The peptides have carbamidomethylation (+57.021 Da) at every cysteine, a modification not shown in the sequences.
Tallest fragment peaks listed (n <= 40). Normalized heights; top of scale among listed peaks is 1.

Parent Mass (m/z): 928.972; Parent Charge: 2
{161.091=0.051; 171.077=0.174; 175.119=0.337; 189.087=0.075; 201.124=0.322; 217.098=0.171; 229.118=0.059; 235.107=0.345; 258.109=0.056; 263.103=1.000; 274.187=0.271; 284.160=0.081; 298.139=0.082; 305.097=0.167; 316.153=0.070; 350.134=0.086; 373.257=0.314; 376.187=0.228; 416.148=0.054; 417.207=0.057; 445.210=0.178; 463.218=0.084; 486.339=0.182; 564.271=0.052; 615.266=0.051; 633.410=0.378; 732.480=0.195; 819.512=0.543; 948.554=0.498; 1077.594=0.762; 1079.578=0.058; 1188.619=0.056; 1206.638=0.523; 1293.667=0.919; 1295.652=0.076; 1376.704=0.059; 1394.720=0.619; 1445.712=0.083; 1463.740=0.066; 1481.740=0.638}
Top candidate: FDLSTSEEESVFLVVR
Reliability: confident
Other possibilities: nothing close
Mods: none
Elemental formula: C83H129N19O29
Theoretical neutral mass: 1855.9204 Da
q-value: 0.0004
From protein: Eukaryotic translation initiation factor 3 subunit D (SMACR_00329, A0A8S9A703)
Organism: Sordaria macrospora
Order not shown by the fragments: F1-D2
Assignments: 161.091 is int(ST-CO) | 171.077 is int(ST-H2O) | 175.119 is y1 | 189.087 is int(ST) | 201.124 is int(LS) | 229.118 is int(DL) | 235.107 is a2 | 263.103 is b2 | 274.187 is y2 | 298.139 is int(DLS-H2O) | 316.153 is int(DLS) | 373.257 is y3 | 376.187 is b3 | 445.210 is b4-H2O | 463.218 is b4 | 486.339 is y4 | 564.271 is b5 | 633.410 is y5 | 732.480 is y6 | 819.512 is y7 | 948.554 is y8 | 1077.594 is y9 | 1188.619 is y10-H2O | 1206.638 is y10 | 1293.667 is y11 | 1376.704 is y12-H2O | 1394.720 is y12 | 1463.740 is y13-H2O | 1481.740 is y13

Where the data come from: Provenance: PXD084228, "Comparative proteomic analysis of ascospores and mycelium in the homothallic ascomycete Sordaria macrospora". The sample was obtained from Sordaria macrospora. The proteins were cleaved with trypsin. Mass spectrometer: Q Exactive HF. Fragmentation method: HCD.